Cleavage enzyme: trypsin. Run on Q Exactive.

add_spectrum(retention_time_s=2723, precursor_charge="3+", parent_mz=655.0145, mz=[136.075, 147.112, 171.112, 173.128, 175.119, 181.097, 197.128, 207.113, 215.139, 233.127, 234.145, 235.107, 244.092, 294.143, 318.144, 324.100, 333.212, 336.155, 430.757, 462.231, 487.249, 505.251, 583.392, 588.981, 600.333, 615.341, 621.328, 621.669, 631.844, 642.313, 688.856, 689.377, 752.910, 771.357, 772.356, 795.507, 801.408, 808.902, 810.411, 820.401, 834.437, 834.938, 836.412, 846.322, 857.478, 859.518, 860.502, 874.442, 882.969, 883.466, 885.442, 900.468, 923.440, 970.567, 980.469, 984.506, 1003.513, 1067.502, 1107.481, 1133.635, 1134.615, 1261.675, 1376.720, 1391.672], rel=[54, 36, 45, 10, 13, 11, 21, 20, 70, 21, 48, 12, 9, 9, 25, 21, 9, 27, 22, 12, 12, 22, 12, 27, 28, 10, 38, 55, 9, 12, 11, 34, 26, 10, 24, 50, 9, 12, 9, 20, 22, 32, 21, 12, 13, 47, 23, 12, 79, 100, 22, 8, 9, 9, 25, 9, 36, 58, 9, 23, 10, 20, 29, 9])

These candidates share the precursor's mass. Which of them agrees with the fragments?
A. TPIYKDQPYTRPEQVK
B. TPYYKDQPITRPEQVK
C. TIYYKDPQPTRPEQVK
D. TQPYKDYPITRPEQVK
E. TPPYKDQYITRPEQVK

Which one? E, TPPYKDQYITRPEQVK. Count of matched b and y ions: 4 for A, 5 for B, 5 for C, 4 for D and 11 for E.

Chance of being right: 0.99
Peak annotations: 136.075 [Imm-Y], 147.112 [y(1)], 171.112 [a(2)], 181.097 [b(2)-H2O], 588.981 [y(14)+++], 600.333 [y(5)], 621.328 [y(15)+++], 688.856 [y(11)++], 752.910 [y(12)++], 834.437 [y(13)++], 834.938 [y(13)++ isotope], 857.478 [y(7)], 874.442 [y(14)-NH3++], 882.969 [y(14)++], 883.466 [y(14)++ isotope], 900.468 [b(15)-NH3++], 970.567 [y(8)], 1133.635 [y(9)], 1261.675 [y(10)], 1376.720 [y(11)]